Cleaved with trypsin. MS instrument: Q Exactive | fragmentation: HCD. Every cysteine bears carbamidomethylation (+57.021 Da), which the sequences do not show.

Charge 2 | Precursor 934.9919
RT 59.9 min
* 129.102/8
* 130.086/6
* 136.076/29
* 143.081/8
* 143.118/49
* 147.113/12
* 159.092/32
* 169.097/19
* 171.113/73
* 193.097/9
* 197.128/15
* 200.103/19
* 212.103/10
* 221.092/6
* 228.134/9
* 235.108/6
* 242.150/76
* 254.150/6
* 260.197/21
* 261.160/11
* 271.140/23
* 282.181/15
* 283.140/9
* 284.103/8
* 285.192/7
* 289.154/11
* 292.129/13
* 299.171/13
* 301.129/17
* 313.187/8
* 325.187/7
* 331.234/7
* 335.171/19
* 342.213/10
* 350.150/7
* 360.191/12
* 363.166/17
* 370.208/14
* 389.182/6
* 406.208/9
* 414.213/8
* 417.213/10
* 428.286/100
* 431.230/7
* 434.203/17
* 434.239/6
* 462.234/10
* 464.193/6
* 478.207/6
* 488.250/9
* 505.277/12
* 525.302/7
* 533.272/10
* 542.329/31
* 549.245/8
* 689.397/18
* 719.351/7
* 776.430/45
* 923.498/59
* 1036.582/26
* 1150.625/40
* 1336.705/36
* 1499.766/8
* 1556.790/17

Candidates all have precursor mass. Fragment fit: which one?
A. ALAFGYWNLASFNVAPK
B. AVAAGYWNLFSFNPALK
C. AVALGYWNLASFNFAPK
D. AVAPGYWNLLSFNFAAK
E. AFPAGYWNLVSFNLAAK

The answer is AVAAGYWNLFSFNPALK, option B. The matched b and y ions number 1 for A, 19 for B, 3 for C, 3 for D and 1 for E.

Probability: 0.99
Explained peaks: 129.102 y1-H2O | 130.086 y1-NH3 | 136.076 imm(Y) | 143.081 internal-AA | 143.118 a2 | 147.113 y1 | 159.092 imm(W) | 169.097 internal-PA | 171.113 b2 | 193.097 internal-GY-CO | 200.103 internal-AAG | 212.103 internal-NP | 221.092 internal-GY | 228.134 internal-NL | 235.108 internal-FS | 242.150 b3 | 260.197 y2 | 261.160 internal-LF | 282.181 internal-PAL | 283.140 internal-NPA | 285.192 a4 | 292.129 internal-AGY | 299.171 internal-VAAG | 301.129 internal-WN | 313.187 b4 | 331.234 y3 | 342.213 a5 | 350.150 internal-YW | 363.166 internal-AAGY | 370.208 b5 | 414.213 internal-WNL | 428.286 y4 | 462.234 internal-NLFS | 464.193 internal-YWN | 478.207 internal-AGYW | 505.277 a6 | 525.302 y5-NH3 | 533.272 b6 | 542.329 y5 | 689.397 y6 | 719.351 b7 | 776.430 y7 | 923.498 y8 | 1036.582 y9 | 1150.625 y10 | 1336.705 y11 | 1499.766 y12 | 1556.790 y13